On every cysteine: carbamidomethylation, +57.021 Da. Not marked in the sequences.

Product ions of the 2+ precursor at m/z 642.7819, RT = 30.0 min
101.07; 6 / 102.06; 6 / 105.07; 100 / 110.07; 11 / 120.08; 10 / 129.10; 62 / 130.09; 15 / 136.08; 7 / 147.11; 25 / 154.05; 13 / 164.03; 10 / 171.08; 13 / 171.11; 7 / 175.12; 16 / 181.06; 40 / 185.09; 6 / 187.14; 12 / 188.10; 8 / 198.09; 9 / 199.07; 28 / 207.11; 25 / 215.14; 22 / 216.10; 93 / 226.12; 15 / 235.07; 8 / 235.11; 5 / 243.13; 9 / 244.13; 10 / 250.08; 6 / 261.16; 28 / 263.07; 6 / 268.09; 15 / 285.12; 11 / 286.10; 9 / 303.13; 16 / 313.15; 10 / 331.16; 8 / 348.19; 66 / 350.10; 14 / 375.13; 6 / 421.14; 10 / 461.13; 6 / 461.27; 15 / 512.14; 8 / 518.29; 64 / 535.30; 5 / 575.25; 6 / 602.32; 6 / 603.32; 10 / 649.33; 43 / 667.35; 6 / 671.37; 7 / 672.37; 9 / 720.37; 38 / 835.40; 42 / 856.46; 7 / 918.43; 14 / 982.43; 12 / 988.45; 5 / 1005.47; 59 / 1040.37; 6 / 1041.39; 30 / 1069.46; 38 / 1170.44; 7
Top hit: SQSM(ox)DAMGLSNK
Posterior probability: 99%
Modifications: oxidation on M4; Mass error: +0.5 ppm; Intensity explained: 62%; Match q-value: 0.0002; Protein match: Rap1 GTPase-activating protein 1 (RAP1GAP, P47736); Location: 439-450
Peak labels: 101.07 -> imm Q | 129.10 -> y1-H2O | 130.09 -> y1-NH3 | 147.11 -> y1 | 171.11 -> internal-GL | 188.10 -> a2 | 198.09 -> b2-H2O | 199.07 -> b2-NH3 | 216.10 -> b2 | 235.07 -> internal-SM(ox) | 244.13 -> y2-NH3 | 261.16 -> y2 | 263.07 -> internal-M(ox)D | 285.12 -> b3-H2O | 286.10 -> b3-NH3 | 303.13 -> b3 | 331.16 -> y3-NH3 | 348.19 -> y3 | 350.10 -> internal-SM(ox)D | 375.13 -> internal-DAMG | 421.14 -> internal-SM(ox)DA | 461.27 -> y4 | 518.29 -> y5 | 649.33 -> y6 | 720.37 -> y7 | 835.40 -> y8 | 918.43 -> y9-CH4SO | 982.43 -> y9 | 1005.47 -> y10-CH4SO | 1069.46 -> y10

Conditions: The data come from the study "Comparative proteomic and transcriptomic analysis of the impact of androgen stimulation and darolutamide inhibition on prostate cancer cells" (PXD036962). Origin (species): Homo sapiens. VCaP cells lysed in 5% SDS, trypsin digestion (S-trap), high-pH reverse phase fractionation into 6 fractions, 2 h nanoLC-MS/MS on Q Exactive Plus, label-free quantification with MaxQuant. Conditions of this sample: strain: VCaP; material: prostate cancer cell line. Enzyme: trypsin. MS2 spectra: HCD, acquired on Q Exactive Plus.